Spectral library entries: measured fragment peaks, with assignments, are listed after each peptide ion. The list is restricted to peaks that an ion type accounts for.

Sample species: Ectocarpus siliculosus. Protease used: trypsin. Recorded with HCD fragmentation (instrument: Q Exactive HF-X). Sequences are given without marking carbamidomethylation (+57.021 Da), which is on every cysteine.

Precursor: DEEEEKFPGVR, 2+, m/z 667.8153
102.055 139 immonium E
120.081 223 immonium F
175.119 524 y1
217.082 365 a2
245.076 548 b2
374.118 300 b3
428.262 999 y4
472.254 148 y8-H2O^2+
481.259 128 y8^2+
485.154 92 b4-H2O
503.162 134 b4
536.774 178 y9-H2O^2+
545.779 304 y9^2+
575.329 686 y5
601.300 126 y10-H2O^2+
610.305 220 y10^2+
632.202 80 b5
658.812 212 precursor-H2O^2+
659.309 298 precursor-NH3^2+
703.425 461 y6
832.473 391 y7
889.356 97 b7-H2O
907.372 108 b7
961.510 207 y8
1004.437 120 b8
1090.543 141 y9
P(correct): 99%

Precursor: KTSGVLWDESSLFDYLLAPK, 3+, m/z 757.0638
159.092 394 b3^2+
169.097 106 internal AP
173.128 182 internal SL-CO
199.180 181 internal LL-CO
201.124 149 internal SL
227.176 130 internal LL
244.165 793 y2
298.211 139 internal LLA
302.113 141 internal WD
315.203 517 y3
392.181 117 internal DYL
415.197 113 internal LWD
428.285 161 y4
431.154 112 internal WDE
473.271 297 b5
539.246 132 internal LFDY
541.371 97 y5
568.343 102 b6-H2O
586.357 353 b6
704.430 153 y6
772.435 366 b7
819.464 446 y7
887.460 329 b8
966.528 999 y8
1016.499 204 b9
1079.612 163 y9
1103.533 114 b10
1166.624 134 y10
1172.541 293 b11-H2O
1190.553 176 b11
1253.672 116 y11
1303.648 123 b12
P(correct): 99%